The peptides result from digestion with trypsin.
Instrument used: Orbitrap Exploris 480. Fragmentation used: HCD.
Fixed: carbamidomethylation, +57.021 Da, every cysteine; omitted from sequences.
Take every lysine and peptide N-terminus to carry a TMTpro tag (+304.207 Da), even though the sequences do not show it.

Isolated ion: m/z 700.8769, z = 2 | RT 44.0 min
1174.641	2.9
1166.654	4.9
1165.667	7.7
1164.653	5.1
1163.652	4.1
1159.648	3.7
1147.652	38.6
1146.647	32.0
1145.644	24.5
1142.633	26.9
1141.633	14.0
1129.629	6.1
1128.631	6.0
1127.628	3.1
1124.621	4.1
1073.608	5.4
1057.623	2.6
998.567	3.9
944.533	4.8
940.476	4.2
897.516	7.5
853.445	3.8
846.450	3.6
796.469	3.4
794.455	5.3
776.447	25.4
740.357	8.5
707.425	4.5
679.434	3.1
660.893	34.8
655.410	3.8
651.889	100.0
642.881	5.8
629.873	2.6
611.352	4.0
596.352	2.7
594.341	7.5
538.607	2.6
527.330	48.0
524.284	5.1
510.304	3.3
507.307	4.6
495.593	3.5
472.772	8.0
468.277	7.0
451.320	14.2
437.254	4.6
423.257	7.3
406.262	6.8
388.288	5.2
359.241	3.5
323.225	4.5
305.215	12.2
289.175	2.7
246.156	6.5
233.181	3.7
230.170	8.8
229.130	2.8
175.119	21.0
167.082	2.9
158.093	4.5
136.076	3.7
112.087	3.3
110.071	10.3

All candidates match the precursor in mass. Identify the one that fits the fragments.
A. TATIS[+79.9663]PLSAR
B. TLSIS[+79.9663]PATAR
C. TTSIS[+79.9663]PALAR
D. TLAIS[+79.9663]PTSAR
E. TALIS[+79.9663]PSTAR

Choice C, TTSIS[+79.9663]PALAR. The b and y ion matches total 3 for A, 3 for B, 8 for C, 3 for D and 3 for E.

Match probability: 99%
Fragment matches:
- 175.119: y1+
- 246.156: y2+
- 359.241: y3+
- 527.330: y5+
- 406.262: b1+
- 507.307: b2+
- 594.341: b3+
- 707.425: b4+
- 158.093: y1-NH3+
- 229.130: y2-NH3+
- 510.304: y5-NH3+
- 596.352: y6-H3PO4+
- 796.469: y8-H3PO4+
- 897.516: y9-H3PO4+
- 776.447: b5-H3PO4+
- 944.533: b7-H3PO4+
- 1057.623: b8-H3PO4+
- 679.434: a4+
- 651.889: precursor-H3PO4++
- 112.087: Imm-R-NH3
- 305.215: tag ion